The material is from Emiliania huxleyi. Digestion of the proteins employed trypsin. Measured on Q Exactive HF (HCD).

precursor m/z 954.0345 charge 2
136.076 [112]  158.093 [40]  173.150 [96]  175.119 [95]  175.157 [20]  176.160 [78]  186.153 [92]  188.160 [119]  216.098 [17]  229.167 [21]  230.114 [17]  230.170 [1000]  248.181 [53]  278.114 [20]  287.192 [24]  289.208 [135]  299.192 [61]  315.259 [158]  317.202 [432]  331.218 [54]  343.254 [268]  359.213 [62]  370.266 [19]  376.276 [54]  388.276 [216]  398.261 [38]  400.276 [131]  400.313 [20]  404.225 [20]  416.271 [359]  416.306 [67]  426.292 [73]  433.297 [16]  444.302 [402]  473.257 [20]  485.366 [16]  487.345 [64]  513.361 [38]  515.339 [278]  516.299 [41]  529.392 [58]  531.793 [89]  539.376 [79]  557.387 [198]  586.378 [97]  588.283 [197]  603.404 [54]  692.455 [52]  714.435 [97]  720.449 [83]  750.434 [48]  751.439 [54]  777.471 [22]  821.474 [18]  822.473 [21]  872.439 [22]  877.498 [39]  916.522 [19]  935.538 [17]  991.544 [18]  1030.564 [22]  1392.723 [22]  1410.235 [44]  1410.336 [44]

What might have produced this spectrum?
- (tmt)-SVVAQYNASQLITQR - 99%

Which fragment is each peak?
136.08  immonium Y
158.09  y1-NH3
175.12  y1
230.17  intact tag
289.21  a1
317.20  b1
388.28  a2
398.26  b2-H2O
404.23  y3
416.27  b2
487.35  a3
515.34  b3
586.38  b4
714.44  b5
877.50  b6
916.52  y8
991.54  b7
1030.56  y9
1392.72  y12

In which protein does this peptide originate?
Prohibitin (EMIHUDRAFT_435143, R1EXU2), residues 147 to 161; the same sequence is also encoded elsewhere (other genes: 1).

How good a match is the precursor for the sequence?
Since the calculated m/z is 954.0310, the error works out to +3.6 ppm.

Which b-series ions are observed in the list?
b1, b2, b3, b4, b5, b6 and b7.

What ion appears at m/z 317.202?
At m/z 317.202: b1, corresponding to the first residue (S), charge 1+.